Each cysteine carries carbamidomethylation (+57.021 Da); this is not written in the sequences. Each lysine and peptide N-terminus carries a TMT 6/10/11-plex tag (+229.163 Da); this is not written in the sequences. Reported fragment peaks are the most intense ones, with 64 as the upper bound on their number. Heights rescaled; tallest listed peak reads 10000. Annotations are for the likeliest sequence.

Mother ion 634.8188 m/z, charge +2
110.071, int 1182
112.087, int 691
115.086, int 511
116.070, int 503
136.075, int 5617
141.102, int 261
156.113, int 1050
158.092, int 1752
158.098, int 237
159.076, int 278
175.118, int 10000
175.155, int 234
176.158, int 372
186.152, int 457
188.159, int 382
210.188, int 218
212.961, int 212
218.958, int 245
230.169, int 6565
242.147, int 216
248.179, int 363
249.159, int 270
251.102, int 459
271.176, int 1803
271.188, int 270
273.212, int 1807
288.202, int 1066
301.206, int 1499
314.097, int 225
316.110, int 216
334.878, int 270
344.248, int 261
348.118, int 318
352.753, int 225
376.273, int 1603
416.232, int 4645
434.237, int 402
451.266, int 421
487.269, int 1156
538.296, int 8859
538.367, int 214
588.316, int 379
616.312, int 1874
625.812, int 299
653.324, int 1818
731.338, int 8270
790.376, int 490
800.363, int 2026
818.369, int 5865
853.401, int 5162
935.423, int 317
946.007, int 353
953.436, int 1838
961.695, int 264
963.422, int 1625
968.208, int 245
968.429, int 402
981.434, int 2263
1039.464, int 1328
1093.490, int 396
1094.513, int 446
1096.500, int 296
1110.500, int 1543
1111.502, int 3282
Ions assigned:
Imm-R-NH3: 112.087
Imm-Y: 136.075
y1-NH3: 158.092
y1: 175.118
intact tag: 230.169
internal SY: 251.102
y2-NH3: 271.176
a1: 273.212
y2: 288.202
b1: 301.206
internal DAE: 316.110
b2: 416.232
y3-NH3: 434.237
y3: 451.266
b3: 487.269
y4: 538.296
a4: 588.316
b4: 616.312
precursor-H2O++: 625.812
y5: 653.324
b5: 731.338
a6: 790.376
b6-H2O: 800.363
b6: 818.369
y7: 853.401
a7: 953.436
b7-H2O: 963.422
y8: 968.429
b7: 981.434
b8: 1094.513
Top hit: ADAEDSYLR, probability 99%
Molecular formula: C51[13C]4H86N13[15N]O20; Intensity explained: 81%; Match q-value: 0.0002; Protein's organism: Chlamydomonas reinhardtii; Residues whose order the peaks leave open: none

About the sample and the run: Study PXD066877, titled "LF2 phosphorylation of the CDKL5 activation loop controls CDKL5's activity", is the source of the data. Sampled organism(s): Chlamydomonas reinhardtii. Conditions of this sample: method: TMT 6-plex, Q Exactive Plus. Proteolytic enzyme: trypsin. Tandem mass spectra were obtained by HCD.